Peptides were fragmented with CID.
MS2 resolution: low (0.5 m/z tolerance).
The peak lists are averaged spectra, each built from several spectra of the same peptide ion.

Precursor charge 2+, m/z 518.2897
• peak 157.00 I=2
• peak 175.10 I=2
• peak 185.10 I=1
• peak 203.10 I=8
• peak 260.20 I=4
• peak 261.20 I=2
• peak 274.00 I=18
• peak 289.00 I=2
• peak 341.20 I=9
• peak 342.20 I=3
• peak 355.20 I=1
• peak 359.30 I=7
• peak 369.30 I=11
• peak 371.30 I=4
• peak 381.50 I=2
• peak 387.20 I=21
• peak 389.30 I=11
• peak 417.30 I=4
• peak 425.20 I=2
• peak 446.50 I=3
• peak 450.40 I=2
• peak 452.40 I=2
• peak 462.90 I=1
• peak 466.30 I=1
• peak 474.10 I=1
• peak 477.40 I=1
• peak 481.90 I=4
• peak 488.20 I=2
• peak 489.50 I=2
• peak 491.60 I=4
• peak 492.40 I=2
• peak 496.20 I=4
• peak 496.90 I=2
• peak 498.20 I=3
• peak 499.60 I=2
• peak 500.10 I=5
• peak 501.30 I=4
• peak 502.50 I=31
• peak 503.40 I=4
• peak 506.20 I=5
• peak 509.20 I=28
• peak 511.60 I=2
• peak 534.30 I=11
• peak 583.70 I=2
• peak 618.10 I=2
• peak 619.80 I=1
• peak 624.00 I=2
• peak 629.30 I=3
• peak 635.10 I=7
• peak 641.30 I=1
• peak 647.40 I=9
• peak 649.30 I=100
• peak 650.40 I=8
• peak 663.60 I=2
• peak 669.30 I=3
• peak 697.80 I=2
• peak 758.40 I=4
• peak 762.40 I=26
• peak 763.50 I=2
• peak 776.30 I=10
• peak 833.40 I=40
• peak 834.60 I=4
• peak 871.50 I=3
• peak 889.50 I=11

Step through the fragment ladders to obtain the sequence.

The neutral mass of the precursor (m/z 518.2897, 2+) is 1034.565 Da.

Stepping through the y ions from the C-terminus, beginning from water plus a proton (19.018):
y2 260.20: +241.18 = a gap that fits K/Q + L/I (order open)
y3 389.30: +129.10 = E
y4 502.50: +113.20 = L/I
y5 649.30: +146.80 = F
y6 762.40: +113.10 = L/I
y7 833.40: +71.00 = A
Interval from the last y ion to the full peptide (MH+): 202.17 = a gap that fits A + M, or C + V, or D + S, or T + T (order open)

b series, read from the N-terminus, beginning at a proton (1.007):
b2 203.10: +202.09 = a gap that fits A + M, or C + V, or D + S, or T + T (order open)
b3 274.00: +70.90 = A
b4 387.20: +113.20 = L/I
b5 534.30: +147.10 = F
b6 647.40: +113.10 = L/I
b7 776.30: +128.90 = E
b8 889.50: +113.20 = L/I
Remaining mass between the last b ion and MH+ - H2O: 128.06 = K/Q

Reading, N- to C-terminus: [202.09 Da]ALFLEL(K/Q) (unresolved stretches are given as masses). Read L as L or I.

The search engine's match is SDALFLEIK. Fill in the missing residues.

The gap of 202.09 is SD, calculated 202.059.
Total: 1034.565 Da calculated, 1034.565 Da from the precursor.

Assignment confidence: 0.99
Annotated peaks: b2 = 203.10, y2 = 260.20, b3 = 274.00, b4-H2O = 369.30, y3-H2O = 371.30, b4 = 387.20, y3 = 389.30, y7 2+ = 417.30, y4 = 502.50, y4 iso1 = 503.40, precursor-H2O 2+ = 509.20, b5 = 534.30, b6-H2O = 629.30, b6 = 647.40, y5 = 649.30, y5 iso1 = 650.40, b7-H2O = 758.40, y6 = 762.40, y6 iso1 = 763.50, b7 = 776.30, y7 = 833.40, y7 iso1 = 834.60, b8-H2O = 871.50, b8 = 889.50